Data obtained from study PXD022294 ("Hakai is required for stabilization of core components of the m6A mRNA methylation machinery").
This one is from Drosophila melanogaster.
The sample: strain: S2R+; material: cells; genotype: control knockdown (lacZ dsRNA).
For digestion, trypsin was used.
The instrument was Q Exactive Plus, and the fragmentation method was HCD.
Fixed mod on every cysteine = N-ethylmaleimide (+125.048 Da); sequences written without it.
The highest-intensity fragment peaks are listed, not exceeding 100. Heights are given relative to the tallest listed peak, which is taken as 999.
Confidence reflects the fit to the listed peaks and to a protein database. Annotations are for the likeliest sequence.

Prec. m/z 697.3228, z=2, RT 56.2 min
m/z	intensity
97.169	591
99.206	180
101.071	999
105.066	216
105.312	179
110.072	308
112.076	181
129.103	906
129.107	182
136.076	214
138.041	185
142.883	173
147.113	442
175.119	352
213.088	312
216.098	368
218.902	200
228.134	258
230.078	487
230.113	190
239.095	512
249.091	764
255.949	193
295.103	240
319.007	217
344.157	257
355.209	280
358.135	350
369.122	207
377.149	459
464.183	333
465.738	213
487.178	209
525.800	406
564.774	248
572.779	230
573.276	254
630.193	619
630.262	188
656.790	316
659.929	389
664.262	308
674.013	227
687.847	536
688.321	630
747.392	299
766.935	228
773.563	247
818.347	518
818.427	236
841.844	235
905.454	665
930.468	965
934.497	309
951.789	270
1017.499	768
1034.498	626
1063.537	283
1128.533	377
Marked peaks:
ion	m/z
y1+ +K	147.113
y3+ +HA	355.209
y8+	930.468
y8++	465.738
y9+ +S	1017.499
b2+ +M[Oxidation]T	249.091
b3+ +Q	377.149
b4+ +S	464.183
y1-H2O+	129.103
y10-NH3+	1128.533
y10-NH3++	564.774
parent-H2O++	688.321
Q immonium	101.071
H immonium	110.072
Y immonium	136.076
Candidate peptides:
- M[Oxidation]TQSPYDSLHAK, fairly confident
Modified residues: oxidation on M1
Molecular formula: C59H92N16O21S
Monoisotopic mass: 1392.6344 Da
Explained intensity: 37%
Precursor neutral mass: 1392.631 Da
Stretches of unproven order: M1-T2, P5-L9, H10-A11